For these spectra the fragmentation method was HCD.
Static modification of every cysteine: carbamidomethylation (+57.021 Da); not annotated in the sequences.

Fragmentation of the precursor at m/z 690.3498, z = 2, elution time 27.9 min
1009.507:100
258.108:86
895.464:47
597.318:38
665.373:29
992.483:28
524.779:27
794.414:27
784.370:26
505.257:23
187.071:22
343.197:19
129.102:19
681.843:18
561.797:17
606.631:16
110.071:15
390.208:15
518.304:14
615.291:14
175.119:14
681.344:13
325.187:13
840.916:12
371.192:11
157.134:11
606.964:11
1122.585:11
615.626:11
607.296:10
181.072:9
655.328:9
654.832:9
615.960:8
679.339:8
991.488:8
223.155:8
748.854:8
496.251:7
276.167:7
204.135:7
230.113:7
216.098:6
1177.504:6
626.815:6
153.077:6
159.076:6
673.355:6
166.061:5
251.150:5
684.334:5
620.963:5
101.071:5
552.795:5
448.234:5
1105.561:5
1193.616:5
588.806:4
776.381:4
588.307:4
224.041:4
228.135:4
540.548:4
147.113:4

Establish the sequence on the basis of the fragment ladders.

Precursor m/z = 690.3498, charge = 2+, neutral mass = 1378.685 Da.

y series, read from the C-terminus, beginning at water plus a proton (19.018):
y1 175.119: +156.101 = R
y2 276.167: +101.048 = T
y3 390.208: +114.041 = N
y4 518.304: +128.096 = K
y5 665.373: +147.069 = F
y6 794.414: +129.041 = E
y7 895.464: +101.050 = T
y8 1009.507: +114.043 = N
y9 1122.585: +113.078 = L/I
From the final y ion to the whole peptide (MH+): 257.11 = a gap that fits A + W, or E + Q (order open)

Series: b; read from: N-terminus; start: a proton (1.007):
b? 187.071: +186.064 = a gap that fits W, or A + D, or E + G (order open)
b? 258.108: +71.037 = A
b? 371.192: +113.084 = L/I

Together the steps give [186.064]ALNTEFKNTR, with each open stretch written as its mass. Leu and Ile weigh the same, so both are written L.

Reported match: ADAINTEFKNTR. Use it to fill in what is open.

186.064: AD, 186.064 by calculation
Total: 1378.684 Da calculated, 1378.685 Da from the precursor.

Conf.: 99%
Marked peaks: 159.076 -> a(2), 175.119 -> y(1), 187.071 -> b(2), 216.098 -> int NT, 228.135 -> int IN, 230.113 -> a(3), 258.108 -> b(3), 276.167 -> y(2), 343.197 -> a(4), 371.192 -> b(4), 390.208 -> y(3), 448.234 -> y(7)++, 496.251 -> y(8)-H2O++, 505.257 -> y(8)++, 518.304 -> y(4), 552.795 -> y(9)-H2O++, 561.797 -> y(9)++, 588.307 -> y(10)-H2O++, 588.806 -> y(10)-NH3++, 597.318 -> y(10)++, 654.832 -> y(11)++, 655.328 -> y(11)++ 13C, 665.373 -> y(5), 681.344 -> prec-H2O++, 681.843 -> prec-H2O++ 13C, 794.414 -> y(6), 895.464 -> y(7), 991.488 -> y(8)-H2O, 992.483 -> y(8)-NH3, 1009.507 -> y(8), 1105.561 -> y(9)-NH3, 1122.585 -> y(9)